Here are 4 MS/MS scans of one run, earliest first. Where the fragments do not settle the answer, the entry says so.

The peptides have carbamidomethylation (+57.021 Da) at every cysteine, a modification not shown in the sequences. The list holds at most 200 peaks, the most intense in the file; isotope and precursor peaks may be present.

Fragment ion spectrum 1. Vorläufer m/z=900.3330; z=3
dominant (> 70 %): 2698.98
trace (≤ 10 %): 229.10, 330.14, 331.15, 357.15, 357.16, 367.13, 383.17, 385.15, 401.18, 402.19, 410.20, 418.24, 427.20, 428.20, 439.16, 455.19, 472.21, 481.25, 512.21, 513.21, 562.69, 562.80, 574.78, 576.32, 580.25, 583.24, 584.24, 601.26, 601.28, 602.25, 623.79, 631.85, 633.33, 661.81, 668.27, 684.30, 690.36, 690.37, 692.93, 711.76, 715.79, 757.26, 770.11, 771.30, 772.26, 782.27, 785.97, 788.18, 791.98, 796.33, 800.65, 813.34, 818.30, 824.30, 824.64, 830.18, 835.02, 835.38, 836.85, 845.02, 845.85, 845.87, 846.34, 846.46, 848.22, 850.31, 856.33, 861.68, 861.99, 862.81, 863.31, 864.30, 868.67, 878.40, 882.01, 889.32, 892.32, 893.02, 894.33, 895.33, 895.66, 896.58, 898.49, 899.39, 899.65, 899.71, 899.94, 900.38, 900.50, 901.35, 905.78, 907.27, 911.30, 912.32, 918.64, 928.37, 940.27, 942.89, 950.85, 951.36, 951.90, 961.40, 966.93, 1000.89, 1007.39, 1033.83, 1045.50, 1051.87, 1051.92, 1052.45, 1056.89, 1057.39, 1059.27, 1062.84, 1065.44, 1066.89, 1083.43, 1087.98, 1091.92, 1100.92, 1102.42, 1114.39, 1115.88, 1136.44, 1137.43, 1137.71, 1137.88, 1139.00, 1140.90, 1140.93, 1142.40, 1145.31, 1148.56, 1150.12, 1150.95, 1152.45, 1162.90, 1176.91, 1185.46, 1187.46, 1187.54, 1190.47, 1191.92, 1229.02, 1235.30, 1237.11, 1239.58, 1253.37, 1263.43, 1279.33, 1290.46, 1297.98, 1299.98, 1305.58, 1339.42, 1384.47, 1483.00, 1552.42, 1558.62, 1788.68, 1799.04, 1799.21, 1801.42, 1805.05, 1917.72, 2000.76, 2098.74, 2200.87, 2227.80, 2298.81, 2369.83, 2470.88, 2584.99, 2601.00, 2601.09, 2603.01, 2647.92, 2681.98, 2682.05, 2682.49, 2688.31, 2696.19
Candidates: {"NNTAAET(ph)EDDES(ph)DGEDRGGGTSGVR": "40%", "NNT(ph)AAETEDDES(ph)DGEDRGGGTSGVR": "25%", "NNTAAET(ph)EDDESDGEDRGGGTS(ph)GVR": "5%", "NNTAAETEDDES(ph)DGEDRGGGTS(ph)GVR": "5%"}
Too few site-determining ions to place the modification firmly.
Peak labels under the best match:
229.10  b2
330.14  b3
383.17  b4-H2O
401.18  b4
418.24  y4
455.19  b5-NH3
472.21  b5
481.25  y10 2+
576.32  y6
583.24  b6-H2O
601.26  b6
633.33  y7
684.30  b7-H3PO4
690.36  y8
771.30  y15-NH3 2+
782.27  b7
813.34  b8-H3PO4
824.30  y23 3+
845.85  y17-H3PO4 2+
846.46  y9
894.33  p-H2O 3+
911.30  b8
928.37  b9-H3PO4
950.85  y18-NH3 2+
951.36  y18-NH3 2+ iso1
1000.89  y19-H3PO4 2+
1033.83  b18 2+
1100.92  y21-H3PO4 2+
1114.39  y20 2+
1136.44  y22-H3PO4 2+
1140.90  y21-H2O 2+
1176.91  y22-NH3 2+
1253.37  b11-NH3
1339.42  b12-H3PO4
1552.42  b13
1558.62  y15
1788.68  y17
1917.72  y18
2000.76  y19-H3PO4
2098.74  y19
2200.87  y21-H3PO4
2227.80  y20
2298.81  y21
2369.83  y22
2470.88  y23
2584.99  y24
2698.98  p

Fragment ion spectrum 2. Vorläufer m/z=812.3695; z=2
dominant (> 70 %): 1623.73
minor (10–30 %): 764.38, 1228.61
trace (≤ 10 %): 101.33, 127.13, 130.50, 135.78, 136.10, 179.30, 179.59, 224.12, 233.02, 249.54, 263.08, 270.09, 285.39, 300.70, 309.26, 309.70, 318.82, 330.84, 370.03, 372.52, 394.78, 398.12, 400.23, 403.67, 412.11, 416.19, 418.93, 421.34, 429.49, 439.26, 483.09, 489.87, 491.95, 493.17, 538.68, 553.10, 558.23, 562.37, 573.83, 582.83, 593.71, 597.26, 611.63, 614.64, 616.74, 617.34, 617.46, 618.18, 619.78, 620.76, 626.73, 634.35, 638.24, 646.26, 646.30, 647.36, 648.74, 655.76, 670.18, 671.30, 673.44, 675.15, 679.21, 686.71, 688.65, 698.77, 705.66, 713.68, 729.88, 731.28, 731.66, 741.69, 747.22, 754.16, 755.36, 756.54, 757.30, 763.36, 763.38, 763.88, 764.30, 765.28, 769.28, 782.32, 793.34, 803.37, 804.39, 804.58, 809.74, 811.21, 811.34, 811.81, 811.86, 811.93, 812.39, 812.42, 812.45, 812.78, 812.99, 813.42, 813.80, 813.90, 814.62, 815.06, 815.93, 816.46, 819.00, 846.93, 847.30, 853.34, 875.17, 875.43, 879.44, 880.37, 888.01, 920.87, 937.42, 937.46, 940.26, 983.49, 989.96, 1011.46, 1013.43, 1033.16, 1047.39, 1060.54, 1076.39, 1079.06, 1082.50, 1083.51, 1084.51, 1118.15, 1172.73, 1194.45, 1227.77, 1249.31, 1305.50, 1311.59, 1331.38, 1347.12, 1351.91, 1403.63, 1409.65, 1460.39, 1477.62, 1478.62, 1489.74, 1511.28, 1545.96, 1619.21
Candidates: {"S(ph)LDPADERDDVLAK": "90%"}
Modifications: phosphorylation on S1
Molecular formula: C64H107N18O29P
Share of listed intensity explained: 49%
Peak labels:
263.08  b2-H2O
493.17  b4
638.24  b11-H2O 2+
763.38  p-H3PO4 2+
763.88  p-H3PO4 2+ iso1
803.37  p-H2O 2+
816.46  y7
1060.54  y9
1194.45  b10
1228.61  y11
1477.62  b13
1478.62  b13 iso1
1623.73  p

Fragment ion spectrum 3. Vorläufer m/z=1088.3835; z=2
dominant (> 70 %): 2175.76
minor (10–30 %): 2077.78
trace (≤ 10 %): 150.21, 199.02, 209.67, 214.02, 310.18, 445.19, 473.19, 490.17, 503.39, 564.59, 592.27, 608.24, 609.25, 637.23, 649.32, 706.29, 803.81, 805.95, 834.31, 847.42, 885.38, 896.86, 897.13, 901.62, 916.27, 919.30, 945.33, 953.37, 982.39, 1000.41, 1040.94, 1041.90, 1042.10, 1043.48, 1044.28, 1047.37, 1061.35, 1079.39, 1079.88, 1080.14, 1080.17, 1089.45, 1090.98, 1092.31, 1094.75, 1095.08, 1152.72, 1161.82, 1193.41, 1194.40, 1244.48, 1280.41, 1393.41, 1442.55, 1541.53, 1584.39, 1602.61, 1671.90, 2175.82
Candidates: {"GDNWYS(ph)EDEDTDTEEYK": "90%"}
Modifications: phosphorylation on S6
Molecular formula: C88H119N20O43P
Share of listed intensity explained: 57%
Peak labels:
310.18  y2
834.31  b7-H3PO4
885.38  y7
945.33  y14 2+
953.37  y15-H3PO4 2+
982.39  y8-H2O
1000.41  y8
1079.39  p-H2O 2+
1079.88  p-H2O 2+ iso1
1193.41  b10-H3PO4
1244.48  y10
1442.55  y12-H3PO4
2175.76  p

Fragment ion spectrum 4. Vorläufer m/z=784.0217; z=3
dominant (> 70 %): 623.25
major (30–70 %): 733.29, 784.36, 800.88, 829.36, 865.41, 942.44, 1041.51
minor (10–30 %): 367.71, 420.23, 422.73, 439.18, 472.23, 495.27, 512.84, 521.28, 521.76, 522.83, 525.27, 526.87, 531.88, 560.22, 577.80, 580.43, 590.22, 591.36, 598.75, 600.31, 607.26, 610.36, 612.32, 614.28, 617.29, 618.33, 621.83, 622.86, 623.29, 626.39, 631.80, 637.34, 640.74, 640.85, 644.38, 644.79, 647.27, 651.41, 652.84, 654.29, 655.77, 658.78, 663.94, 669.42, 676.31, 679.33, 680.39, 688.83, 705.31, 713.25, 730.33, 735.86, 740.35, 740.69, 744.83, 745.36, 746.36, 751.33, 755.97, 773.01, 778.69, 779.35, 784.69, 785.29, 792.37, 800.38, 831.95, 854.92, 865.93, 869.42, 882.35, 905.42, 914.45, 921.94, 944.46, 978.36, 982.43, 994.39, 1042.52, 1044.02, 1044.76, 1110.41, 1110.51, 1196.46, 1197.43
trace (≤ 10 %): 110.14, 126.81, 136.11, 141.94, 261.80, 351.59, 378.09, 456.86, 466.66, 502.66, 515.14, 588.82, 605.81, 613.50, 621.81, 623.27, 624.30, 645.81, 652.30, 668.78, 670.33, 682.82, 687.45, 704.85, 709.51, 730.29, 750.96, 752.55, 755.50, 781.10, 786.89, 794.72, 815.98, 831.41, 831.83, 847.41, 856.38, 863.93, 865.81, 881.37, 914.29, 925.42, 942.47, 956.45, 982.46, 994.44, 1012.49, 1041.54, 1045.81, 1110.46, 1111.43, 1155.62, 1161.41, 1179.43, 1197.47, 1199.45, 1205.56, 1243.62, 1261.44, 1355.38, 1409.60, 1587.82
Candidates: {"RPPS(ph)PDVIVLSDNEQPSS(ph)PR": "80%", "RPPS(ph)PDVIVLSDNEQPS(ph)SPR": "20%"}
Too few site-determining ions to place the modification firmly.
Peak labels under the best match:
420.23  b4-H3PO4
422.73  b8-H3PO4 2+
439.18  y3
525.27  y5-H3PO4
577.80  b10 2+
590.22  y10-NH3 2+
612.32  b11-H2O 2+
623.25  y5
670.33  b12-NH3 2+
713.25  b6-NH3
730.29  b6
733.29  y6-H2O
735.86  b13 2+
751.33  y6
800.38  b14 2+
829.36  b7
863.93  b16-H3PO4 2+
914.45  a8
925.42  b8-NH3
942.44  b8
956.45  b17 2+
994.39  y8
1041.51  b9
1042.52  b9 iso1
1179.43  y10-NH3
1196.46  y10
1197.47  y10 iso1

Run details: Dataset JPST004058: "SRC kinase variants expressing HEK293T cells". This sample is of Homo sapiens origin. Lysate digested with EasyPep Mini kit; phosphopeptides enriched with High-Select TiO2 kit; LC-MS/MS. Recorded for this sample: strain: HEK293T; material: cell lysate; extract: TiO2 phosphopeptide enrichment. The digest was prepared with trypsin.